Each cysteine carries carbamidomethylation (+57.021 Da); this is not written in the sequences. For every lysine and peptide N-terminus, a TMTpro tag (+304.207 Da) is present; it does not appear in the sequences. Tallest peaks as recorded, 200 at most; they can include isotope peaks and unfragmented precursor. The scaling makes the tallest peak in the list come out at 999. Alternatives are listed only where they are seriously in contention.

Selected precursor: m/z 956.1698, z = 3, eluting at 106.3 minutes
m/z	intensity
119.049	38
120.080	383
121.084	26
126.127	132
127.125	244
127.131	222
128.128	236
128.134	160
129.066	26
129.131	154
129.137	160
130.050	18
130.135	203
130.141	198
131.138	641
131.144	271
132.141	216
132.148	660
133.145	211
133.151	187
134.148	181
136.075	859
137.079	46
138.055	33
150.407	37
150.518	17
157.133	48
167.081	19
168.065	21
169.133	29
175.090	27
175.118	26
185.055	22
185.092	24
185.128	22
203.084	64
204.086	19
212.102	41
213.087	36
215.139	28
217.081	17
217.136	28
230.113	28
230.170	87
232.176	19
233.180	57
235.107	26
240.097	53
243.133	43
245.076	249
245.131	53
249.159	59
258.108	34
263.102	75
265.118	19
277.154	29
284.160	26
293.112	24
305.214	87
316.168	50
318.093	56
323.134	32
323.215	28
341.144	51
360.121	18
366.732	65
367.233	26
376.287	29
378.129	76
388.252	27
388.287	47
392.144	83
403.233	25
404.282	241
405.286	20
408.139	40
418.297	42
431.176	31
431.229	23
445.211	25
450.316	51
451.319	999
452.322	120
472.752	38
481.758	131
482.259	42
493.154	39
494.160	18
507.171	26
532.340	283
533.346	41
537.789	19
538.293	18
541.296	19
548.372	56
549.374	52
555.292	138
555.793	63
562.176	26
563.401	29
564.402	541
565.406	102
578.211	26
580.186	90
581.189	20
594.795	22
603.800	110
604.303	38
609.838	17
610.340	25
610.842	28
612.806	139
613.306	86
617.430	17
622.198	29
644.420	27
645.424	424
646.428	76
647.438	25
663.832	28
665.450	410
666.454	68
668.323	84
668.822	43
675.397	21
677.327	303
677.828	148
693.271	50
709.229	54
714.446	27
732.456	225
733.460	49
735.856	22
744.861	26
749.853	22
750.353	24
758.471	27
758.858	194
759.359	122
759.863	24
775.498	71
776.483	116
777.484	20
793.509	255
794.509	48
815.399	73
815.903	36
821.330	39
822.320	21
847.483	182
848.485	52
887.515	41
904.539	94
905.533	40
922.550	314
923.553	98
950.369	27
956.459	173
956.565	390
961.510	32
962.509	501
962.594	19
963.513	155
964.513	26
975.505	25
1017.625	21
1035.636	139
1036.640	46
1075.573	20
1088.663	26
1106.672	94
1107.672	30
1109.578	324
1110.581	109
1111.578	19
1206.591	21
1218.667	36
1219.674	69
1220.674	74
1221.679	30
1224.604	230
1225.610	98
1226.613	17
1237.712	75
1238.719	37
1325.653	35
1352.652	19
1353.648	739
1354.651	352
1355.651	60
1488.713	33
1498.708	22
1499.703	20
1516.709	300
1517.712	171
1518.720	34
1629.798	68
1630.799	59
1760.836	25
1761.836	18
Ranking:
1. VQLSN(deam)DFDEYIMAIEQTIK	99%
Mods: deamidation on N5 | Chemical formula: C116[13C]14H206N24[15N]4O41S | Calculated monoisotopic mass: 2865.4967 Da | Intensity explained: 78% | Bonds covered: 18 of 18 | Protein: Complement C3 (C3, P01024) | Protein positions: 1552-1570 | Order not fixed by the main ion series: none
Explained peaks: y1 at 451.319 | y2 at 564.402 | y3 at 665.450 | y4 at 793.509 | y5 at 922.550 | y6 at 1035.636 | y7 at 1106.672 | y8 at 1237.712 | b1 at 404.282 | b2 at 532.340 | b3 at 645.424 | b4 at 732.456 | b5 at 847.483 | b6 at 962.509 | b7 at 1109.578 | b8 at 1224.604 | b9 at 1353.648 | b10 at 1516.709 | b11 at 1629.798 | b12 at 1760.836 | y3-18 at 647.438 | y4-18 at 775.498 | y4-17 at 776.483 | y4-18^2 at 388.252 | y5-18 at 904.539 | y6-18 at 1017.625 | y7-18 at 1088.663 | y8-17 at 1220.674 | y8-17^2 at 610.842 | b4-18 at 714.446 | b8-18 at 1206.591 | b10-18 at 1498.708 | a1 at 376.287 | a3 at 617.430 | a9 at 1325.653 | a10 at 1488.713 | AI-28 internal at 157.133 | MA-28 internal at 175.090 | AI internal at 185.128 | MA internal at 203.084 | QT-18 internal at 212.102 | TI internal at 215.139 | DE-28 internal at 217.081 | IM-28 internal at 217.136 | QT internal at 230.113 | DF-28 internal at 235.107 | EQ-18 internal at 240.097 | IE internal at 243.133 | DE internal at 245.076 | IM internal at 245.131 | YI-28 internal at 249.159 | EQ internal at 258.108 | DF internal at 263.102 | EY-28 internal at 265.118 | YI internal at 277.154 | EY internal at 293.112 | IMA internal at 316.168 | SN(deam)D internal at 318.093 | N(deam)DF internal at 378.129 | FDE internal at 392.144 | DEY internal at 408.139 | LSN(deam)D internal at 431.176 | MAIE internal at 445.211 | N(deam)DFD internal at 493.154 | DFDE internal at 507.171 | Imm-F at 120.080 | Imm-Y at 136.075 | cleaved tag at 305.214 | reporter at 126.127 | reporter at 127.125 | reporter at 127.131 | reporter at 128.128 | reporter at 128.134 | reporter at 129.131 | reporter at 129.137 | reporter at 130.135 | reporter at 130.141 | reporter at 131.138 | reporter at 131.144 | reporter at 132.141 | reporter at 132.148 | reporter at 133.145 | reporter at 133.151 | reporter at 134.148 | Imm-F M+1 at 121.084 | Imm-Y M+1 at 137.079 | MA internal M+1 at 204.086 | b1 M+1 at 405.286 | y1 M+1 at 452.322 | N(deam)DFD internal M+1 at 494.160 | b2 M+1 at 533.346 | y2 M+1 at 565.406 | b3 M+1 at 646.428 | y3 M+1 at 666.454 | b4 M+1 at 733.460 | y4-17 M+1 at 777.484 | y4 M+1 at 794.509 | b5 M+1 at 848.485 | y5 M+1 at 923.553 | b6 M+1 at 963.513 | b6 M+2 at 964.513 | y6 M+1 at 1036.640 | y7 M+1 at 1107.672 | b7 M+1 at 1110.581 | b7 M+2 at 1111.578 | y8-17 M+1 at 1221.679 | b8 M+1 at 1225.610 | b8 M+2 at 1226.613 | y8 M+1 at 1238.719 | b9 M+1 at 1354.651 | b9 M+2 at 1355.651 | b10-18 M+1 at 1499.703 | b10 M+1 at 1517.712 | b10 M+2 at 1518.720 | b11 M+1 at 1630.799 | b12 M+1 at 1761.836

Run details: Sample species: Homo sapiens. Proteins were subjected to digestion with trypsin. Fragmentation by HCD; spectra measured on Orbitrap Exploris 480.